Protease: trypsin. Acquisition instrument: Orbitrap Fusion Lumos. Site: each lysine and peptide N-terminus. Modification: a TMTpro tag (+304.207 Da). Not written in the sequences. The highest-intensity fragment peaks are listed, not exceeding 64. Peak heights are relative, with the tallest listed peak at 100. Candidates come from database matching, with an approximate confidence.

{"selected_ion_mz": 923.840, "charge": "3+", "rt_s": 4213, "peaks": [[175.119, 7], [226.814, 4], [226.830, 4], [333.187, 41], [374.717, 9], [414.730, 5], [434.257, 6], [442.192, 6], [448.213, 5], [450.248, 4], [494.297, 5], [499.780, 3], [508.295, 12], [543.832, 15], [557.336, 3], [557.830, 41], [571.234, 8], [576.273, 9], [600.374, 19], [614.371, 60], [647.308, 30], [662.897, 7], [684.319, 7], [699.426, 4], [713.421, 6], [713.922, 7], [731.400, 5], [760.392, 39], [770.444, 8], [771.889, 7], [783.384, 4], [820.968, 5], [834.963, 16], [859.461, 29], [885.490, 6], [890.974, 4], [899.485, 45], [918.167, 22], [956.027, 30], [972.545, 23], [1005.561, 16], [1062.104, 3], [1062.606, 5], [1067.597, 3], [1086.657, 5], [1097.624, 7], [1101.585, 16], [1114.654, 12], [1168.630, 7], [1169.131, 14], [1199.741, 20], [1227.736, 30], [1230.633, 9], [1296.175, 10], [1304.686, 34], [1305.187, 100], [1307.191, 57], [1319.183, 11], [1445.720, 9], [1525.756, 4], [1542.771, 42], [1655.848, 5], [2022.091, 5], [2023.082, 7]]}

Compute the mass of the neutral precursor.
Evaluating 3 × (m/z − 1.00728) gives 2768.498 Da.

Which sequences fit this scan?
#1 EGTRPAVVIPTNEELVIAQDASR: secure

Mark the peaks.
175.119 y1
333.187 y3
374.717 b4^2
414.730 b5-NH3^2
434.257 b1
442.192 int. PTNE
448.213 y4
450.248 b6-NH3^2
499.780 b7-NH3^2
508.295 b7^2
557.830 b8^2
571.234 int. PTNEE
576.273 y5
614.371 b9^2
647.308 y6
662.897 b10^2
684.319 int. PTNEEL
713.421 b11^2
713.922 b11^2 isotope
731.400 b4-NH3
760.392 y7
770.444 b12^2
771.889 y14^2
834.963 b13^2
859.461 y8
890.974 b14-NH3^2
899.485 b14^2
918.167 precursor-NH3^3
956.027 b15^2
972.545 y9
1005.561 b16^2
1062.104 b17^2
1062.606 b17^2 isotope
1086.657 a8
1097.624 b18^2
1101.585 y10
1114.654 b8
1168.630 y22^2
1169.131 y22^2 isotope
1199.741 a9
1227.736 b9
1230.633 y11
1445.720 y13
1525.756 y14-NH3
1542.771 y14
1655.848 y15
2022.091 y19
2023.082 y19 isotope